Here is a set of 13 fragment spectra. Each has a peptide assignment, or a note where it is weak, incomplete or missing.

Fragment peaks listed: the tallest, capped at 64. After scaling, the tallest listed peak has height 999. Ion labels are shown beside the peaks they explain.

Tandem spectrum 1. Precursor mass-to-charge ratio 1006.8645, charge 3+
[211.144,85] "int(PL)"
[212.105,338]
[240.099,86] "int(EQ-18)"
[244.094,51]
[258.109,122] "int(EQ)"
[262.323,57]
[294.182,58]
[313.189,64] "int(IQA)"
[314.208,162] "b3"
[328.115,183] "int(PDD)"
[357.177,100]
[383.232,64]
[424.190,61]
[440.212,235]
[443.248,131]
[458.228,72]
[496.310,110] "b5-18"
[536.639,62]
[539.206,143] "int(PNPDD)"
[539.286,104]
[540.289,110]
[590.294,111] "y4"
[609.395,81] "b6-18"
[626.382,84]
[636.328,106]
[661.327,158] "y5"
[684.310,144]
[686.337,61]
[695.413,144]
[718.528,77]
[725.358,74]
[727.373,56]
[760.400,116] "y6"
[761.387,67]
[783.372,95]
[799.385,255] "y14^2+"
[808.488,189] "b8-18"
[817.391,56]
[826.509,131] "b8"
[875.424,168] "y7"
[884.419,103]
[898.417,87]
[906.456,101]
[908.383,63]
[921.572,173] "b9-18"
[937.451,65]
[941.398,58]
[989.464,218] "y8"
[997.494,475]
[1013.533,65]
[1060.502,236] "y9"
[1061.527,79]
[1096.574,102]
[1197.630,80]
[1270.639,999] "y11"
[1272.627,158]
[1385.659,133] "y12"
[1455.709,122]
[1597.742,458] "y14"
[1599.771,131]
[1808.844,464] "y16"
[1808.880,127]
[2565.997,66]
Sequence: TVLLSIQALLSAPNPDDPLANDVAEQWK
Probability: 90%
PTMs: none
Error: +0.2 ppm
Share of listed intensity explained: 53%
Observed mass: 3017.572 Da

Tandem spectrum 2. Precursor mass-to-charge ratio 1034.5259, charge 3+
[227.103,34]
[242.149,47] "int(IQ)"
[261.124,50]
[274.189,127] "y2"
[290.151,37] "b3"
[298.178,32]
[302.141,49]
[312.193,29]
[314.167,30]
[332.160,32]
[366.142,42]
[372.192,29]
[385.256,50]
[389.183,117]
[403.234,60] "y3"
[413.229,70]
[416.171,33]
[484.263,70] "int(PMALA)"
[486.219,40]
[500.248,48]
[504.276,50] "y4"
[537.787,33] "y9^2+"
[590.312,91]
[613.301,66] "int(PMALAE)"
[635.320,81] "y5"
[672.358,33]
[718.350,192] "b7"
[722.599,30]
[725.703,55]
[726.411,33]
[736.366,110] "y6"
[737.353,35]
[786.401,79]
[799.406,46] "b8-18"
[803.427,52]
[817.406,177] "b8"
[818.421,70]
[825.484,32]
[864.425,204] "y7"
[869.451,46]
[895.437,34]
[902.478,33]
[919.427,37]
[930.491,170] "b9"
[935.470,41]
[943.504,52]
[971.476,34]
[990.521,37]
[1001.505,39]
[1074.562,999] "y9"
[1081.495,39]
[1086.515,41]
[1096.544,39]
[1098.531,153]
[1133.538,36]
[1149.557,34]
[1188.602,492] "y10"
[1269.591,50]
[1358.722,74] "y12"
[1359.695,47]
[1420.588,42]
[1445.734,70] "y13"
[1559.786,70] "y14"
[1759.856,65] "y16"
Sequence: AFADALEVIPMALAENSGLNPIQTMTEVR
Probability: 99%
PTMs: none
Error: -0.5 ppm
Share of listed intensity explained: 61%
Taxon: Danio rerio
Observed mass: 3100.556 Da

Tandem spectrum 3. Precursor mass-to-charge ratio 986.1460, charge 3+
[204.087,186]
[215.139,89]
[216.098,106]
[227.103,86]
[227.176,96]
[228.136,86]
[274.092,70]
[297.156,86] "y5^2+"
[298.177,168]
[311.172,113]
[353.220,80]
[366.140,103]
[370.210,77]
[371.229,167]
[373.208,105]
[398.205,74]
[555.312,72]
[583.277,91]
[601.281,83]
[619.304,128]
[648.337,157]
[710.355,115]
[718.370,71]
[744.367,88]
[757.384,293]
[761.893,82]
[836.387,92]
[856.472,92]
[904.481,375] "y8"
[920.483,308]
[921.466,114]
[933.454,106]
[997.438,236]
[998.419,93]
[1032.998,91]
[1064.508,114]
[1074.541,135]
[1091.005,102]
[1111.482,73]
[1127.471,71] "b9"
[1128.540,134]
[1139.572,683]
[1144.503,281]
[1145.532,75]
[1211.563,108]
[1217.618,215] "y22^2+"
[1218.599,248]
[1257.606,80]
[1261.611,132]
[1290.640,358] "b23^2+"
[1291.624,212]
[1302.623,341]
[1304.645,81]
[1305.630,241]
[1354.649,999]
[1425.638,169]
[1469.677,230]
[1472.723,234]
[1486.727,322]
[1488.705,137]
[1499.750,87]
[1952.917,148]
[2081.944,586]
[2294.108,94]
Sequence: HC(+57.02)PQAM(+15.99)IC(+57.02)IISNPVNSTIPITSEVMK
Probability: 30%
Runners-up: HC(+57.02)PQAMIC(+57.02)IISNPVNSTIPITSEVM(+15.99)K, 30%; another sequence or form, 40%
These differ only in where the modification sits.
Observed mass: 2955.416 Da

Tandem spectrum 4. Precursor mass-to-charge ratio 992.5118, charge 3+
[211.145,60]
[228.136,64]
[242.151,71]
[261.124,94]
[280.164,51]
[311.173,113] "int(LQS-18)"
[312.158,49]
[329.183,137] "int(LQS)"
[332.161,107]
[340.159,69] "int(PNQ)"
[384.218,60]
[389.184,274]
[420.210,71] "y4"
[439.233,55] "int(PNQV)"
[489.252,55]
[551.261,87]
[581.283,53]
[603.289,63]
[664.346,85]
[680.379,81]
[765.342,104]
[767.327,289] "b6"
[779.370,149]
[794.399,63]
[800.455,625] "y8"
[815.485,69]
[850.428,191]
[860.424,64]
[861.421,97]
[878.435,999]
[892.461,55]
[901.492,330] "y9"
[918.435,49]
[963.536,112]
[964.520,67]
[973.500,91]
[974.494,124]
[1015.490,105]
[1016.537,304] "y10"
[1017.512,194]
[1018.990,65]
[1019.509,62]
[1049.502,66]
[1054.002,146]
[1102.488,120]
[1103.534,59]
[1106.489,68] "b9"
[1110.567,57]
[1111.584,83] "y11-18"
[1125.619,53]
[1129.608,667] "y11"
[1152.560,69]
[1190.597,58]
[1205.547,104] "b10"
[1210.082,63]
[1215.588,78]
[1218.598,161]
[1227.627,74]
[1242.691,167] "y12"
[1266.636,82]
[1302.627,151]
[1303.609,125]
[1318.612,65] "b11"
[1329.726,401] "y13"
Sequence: FIC(+57.02)SQMPNQVLQSISIIDTPGILSGEK
Probability: 90%
PTMs: carbamidomethylation on C3
Error: -0.3 ppm
Share of listed intensity explained: 40%
Taxon: Danio rerio
Observed mass: 2974.514 Da

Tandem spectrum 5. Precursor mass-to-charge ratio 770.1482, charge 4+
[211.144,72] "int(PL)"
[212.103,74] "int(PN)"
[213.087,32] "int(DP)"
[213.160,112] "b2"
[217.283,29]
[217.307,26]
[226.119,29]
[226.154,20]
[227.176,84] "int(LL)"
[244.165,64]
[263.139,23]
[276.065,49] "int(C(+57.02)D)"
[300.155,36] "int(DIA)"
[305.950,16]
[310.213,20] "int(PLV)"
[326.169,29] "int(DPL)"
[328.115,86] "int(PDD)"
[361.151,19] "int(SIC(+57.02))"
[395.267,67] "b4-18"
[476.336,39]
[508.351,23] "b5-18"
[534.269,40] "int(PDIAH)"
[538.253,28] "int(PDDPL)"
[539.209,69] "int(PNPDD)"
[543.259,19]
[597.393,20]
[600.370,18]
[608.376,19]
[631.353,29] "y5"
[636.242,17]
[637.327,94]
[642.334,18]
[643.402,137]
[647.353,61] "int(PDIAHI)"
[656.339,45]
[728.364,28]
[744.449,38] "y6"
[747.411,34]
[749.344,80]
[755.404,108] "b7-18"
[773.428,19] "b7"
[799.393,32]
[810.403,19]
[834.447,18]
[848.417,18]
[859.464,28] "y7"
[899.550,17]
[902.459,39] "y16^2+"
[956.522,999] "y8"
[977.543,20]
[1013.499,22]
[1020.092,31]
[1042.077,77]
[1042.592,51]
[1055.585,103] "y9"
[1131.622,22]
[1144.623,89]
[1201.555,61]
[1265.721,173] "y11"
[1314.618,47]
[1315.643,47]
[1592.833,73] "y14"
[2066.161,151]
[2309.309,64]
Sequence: VLLSIC(+57.02)SLLC(+57.02)DPNPDDPLVPDIAHIYK
Probability: 90%
PTMs: carbamidomethylation on C6 and carbamidomethylation on C10
Error: +0.8 ppm
Share of listed intensity explained: 62%
Observed mass: 3076.564 Da

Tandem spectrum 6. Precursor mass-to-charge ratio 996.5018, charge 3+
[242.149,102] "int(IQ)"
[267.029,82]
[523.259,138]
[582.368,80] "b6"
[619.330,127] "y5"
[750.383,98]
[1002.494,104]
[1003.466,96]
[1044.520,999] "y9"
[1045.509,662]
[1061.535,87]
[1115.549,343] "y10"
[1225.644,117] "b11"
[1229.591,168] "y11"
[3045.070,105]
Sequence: LGLALNFSVFYYEIQNAPEQAC(+57.02)QLAK
Probability: 60%
Runners-up: another sequence or form, 40%
Observed mass: 2986.484 Da

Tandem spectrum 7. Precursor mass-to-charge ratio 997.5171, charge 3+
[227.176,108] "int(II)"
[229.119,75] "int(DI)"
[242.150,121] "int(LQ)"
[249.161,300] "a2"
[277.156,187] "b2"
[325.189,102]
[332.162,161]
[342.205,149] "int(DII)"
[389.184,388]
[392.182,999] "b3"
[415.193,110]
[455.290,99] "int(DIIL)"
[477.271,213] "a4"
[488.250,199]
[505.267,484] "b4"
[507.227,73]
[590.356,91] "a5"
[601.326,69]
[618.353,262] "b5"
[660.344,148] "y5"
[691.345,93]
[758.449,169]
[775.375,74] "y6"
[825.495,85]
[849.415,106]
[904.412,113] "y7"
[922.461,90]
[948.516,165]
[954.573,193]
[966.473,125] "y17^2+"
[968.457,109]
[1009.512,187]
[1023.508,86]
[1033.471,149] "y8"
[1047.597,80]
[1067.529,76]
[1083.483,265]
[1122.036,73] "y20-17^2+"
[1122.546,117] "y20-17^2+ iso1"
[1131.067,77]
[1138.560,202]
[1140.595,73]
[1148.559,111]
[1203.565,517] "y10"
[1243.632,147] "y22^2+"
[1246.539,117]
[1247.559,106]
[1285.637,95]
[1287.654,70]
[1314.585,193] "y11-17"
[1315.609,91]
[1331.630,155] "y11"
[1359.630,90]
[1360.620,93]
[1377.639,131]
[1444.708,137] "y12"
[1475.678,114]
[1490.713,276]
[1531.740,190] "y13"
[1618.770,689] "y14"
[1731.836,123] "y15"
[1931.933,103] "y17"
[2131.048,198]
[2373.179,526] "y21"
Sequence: LYDIILQSLAELSSLQGLEEDHTFQK
Probability: 99%
PTMs: none
Error: +0.3 ppm
Share of listed intensity explained: 59%
Taxon: Danio rerio
Observed mass: 2989.529 Da

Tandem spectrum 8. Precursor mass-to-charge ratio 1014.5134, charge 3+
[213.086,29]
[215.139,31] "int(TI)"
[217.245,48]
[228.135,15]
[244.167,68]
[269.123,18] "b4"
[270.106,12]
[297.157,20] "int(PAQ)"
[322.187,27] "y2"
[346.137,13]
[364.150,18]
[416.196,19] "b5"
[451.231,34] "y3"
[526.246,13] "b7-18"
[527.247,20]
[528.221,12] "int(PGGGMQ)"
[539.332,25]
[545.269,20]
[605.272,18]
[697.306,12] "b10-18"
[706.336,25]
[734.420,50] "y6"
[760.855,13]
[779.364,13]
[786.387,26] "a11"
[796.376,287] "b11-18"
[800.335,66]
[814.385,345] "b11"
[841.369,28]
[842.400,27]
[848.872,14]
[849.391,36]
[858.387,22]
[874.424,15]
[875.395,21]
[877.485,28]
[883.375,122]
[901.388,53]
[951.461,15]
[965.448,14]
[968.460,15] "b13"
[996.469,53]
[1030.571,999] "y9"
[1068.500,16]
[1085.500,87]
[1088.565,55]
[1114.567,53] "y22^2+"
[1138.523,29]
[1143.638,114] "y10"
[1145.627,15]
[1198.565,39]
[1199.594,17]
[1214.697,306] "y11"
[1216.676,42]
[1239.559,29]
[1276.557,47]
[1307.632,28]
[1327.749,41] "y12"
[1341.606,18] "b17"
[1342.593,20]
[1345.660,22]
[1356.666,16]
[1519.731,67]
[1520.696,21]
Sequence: GPGGFGAGGGVPGGGMQSGQTIALPAQGLIEFR
Probability: 90%
PTMs: none
Error: -0.2 ppm
Share of listed intensity explained: 64%
Taxon: Danio rerio
Observed mass: 3040.518 Da

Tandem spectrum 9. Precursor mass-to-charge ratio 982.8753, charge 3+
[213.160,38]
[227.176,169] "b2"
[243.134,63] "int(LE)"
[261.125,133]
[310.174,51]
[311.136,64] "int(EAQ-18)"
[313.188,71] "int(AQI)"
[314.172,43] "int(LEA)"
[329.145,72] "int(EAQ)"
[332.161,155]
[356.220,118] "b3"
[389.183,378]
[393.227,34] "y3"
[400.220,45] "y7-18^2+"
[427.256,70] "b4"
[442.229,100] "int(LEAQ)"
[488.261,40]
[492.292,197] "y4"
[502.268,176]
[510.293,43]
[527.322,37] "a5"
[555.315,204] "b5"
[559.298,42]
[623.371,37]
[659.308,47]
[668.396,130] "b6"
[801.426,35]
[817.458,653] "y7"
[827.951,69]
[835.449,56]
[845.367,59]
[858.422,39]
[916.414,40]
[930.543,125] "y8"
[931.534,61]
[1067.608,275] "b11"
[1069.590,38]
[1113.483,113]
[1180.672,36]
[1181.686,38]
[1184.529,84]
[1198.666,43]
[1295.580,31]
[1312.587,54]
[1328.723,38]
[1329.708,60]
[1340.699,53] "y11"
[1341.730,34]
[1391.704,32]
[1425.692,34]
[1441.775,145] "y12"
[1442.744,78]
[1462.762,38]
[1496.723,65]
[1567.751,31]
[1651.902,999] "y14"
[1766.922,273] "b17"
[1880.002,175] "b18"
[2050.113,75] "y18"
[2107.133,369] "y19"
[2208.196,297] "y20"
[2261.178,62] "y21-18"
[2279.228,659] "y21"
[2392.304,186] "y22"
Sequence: LLEAQIATGGIIDPITC(+57.02)LHLPLDVAFR
Probability: 99%
PTMs: carbamidomethylation on C17
Error: -0.3 ppm
Share of listed intensity explained: 71%
Taxon: Danio rerio
Observed mass: 2945.604 Da

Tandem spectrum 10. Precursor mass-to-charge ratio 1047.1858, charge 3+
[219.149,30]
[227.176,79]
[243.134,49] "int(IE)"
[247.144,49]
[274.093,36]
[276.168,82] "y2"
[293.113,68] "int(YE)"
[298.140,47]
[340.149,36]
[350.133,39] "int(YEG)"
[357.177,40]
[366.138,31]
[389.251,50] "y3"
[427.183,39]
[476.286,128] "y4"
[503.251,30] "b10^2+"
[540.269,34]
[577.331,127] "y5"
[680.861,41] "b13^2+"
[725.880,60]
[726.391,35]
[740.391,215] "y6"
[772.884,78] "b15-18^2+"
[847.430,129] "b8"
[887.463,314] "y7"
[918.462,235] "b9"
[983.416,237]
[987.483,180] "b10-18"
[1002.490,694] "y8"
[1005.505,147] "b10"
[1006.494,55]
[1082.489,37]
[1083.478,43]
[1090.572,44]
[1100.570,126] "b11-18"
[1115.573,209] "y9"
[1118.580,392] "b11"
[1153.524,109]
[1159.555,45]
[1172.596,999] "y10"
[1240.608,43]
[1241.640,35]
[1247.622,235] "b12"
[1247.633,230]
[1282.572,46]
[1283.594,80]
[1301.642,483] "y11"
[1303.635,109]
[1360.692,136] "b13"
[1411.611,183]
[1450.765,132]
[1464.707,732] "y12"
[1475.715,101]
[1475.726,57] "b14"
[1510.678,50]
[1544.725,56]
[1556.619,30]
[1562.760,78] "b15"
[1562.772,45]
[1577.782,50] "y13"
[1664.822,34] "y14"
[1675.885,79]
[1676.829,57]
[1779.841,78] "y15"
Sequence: RTLSSSSQASIEIDSLYEGIDFYTSITR
Probability: 99%
PTMs: none
Error: -0.0 ppm
Share of listed intensity explained: 72%
Observed mass: 3138.536 Da

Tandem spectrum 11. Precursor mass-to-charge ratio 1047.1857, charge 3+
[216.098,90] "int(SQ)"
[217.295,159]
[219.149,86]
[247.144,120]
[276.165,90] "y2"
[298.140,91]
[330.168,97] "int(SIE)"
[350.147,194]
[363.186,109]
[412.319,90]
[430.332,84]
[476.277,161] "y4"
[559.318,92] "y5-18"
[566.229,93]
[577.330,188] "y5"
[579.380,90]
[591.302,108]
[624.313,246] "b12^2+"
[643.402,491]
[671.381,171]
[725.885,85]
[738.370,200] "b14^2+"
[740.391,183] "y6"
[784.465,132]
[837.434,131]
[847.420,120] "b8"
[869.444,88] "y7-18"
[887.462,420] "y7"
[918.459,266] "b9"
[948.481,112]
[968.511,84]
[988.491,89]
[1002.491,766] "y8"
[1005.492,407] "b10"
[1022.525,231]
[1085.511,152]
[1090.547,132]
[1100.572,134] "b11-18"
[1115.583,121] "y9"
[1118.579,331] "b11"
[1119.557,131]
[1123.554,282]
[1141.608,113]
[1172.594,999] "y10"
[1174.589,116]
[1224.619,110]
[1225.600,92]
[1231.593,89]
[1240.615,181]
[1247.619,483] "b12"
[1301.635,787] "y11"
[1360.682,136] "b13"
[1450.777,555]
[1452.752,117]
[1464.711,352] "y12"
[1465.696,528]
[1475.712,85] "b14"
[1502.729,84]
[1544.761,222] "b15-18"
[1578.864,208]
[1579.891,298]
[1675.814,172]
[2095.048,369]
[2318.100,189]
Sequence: RTLSSSSQASIEIDSLYEGIDFYTSITR
Probability: 99%
PTMs: none
Error: -0.1 ppm
Share of listed intensity explained: 51%
Observed mass: 3138.535 Da

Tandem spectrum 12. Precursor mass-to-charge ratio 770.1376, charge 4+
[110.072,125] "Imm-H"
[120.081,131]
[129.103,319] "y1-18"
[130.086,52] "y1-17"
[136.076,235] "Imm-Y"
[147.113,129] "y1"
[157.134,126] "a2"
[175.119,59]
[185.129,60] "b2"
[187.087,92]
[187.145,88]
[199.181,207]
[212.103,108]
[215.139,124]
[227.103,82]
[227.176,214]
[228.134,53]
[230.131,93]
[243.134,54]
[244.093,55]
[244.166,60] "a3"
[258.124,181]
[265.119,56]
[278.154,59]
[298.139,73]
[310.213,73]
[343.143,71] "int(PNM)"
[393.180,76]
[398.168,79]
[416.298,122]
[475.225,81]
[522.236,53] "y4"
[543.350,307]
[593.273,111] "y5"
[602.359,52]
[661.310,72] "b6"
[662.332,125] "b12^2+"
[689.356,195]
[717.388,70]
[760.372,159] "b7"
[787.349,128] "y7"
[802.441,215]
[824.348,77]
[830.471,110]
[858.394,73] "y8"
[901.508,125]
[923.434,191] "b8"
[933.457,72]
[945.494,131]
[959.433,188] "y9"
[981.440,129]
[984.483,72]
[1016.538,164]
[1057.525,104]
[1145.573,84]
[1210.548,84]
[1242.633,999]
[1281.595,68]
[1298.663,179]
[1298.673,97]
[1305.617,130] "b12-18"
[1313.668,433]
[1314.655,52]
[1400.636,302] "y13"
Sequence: ALSDHHVYLEGTLLKPNMVTAGHAC(+57.02)SQK
Probability: 90%
PTMs: carbamidomethylation on C25
Error: -0.3 ppm
Share of listed intensity explained: 31%
Taxon: Danio rerio
Observed mass: 3076.521 Da

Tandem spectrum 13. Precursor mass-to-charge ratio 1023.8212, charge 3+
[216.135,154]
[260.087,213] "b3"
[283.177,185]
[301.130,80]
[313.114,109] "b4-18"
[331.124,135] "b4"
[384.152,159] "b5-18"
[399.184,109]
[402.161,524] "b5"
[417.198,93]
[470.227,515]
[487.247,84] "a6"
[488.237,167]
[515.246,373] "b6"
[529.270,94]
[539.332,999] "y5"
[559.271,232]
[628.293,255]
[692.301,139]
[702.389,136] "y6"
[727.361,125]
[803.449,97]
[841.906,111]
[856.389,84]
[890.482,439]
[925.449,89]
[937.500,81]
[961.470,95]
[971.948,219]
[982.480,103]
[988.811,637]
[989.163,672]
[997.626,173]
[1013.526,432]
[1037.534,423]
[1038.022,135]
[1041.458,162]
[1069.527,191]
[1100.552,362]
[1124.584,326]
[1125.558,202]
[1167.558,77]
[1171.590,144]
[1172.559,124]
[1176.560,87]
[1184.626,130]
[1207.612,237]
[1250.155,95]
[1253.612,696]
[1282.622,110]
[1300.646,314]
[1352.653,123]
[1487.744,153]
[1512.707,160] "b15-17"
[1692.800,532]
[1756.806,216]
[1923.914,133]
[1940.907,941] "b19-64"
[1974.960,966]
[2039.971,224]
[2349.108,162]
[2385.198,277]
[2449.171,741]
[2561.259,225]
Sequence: SGDAAIVEM(+15.99)IPGKPM(+15.99)C(+57.02)VESFSEYPPLGR
Probability: 55%
Runners-up: another sequence or form, 45%
Observed mass: 3068.442 Da

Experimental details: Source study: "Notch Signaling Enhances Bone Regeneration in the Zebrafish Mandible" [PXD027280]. Sample species: Danio rerio. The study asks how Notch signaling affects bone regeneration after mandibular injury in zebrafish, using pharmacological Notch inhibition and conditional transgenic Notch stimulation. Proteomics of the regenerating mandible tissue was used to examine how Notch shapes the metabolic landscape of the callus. Homogenized mandible tissue protein (200 µg) digested by FASP with LysC and trypsin, C18 desalted; nanoUPLC 180 min reversed-phase gradient on Q Exactive HF, positive ESI, Top15 data-dependent HCD. Enzyme: trypsin. The spectra were recorded on Q Exactive HF. Processing: isotope clusters collapsed and converted to charge 1; other peaks left as measured.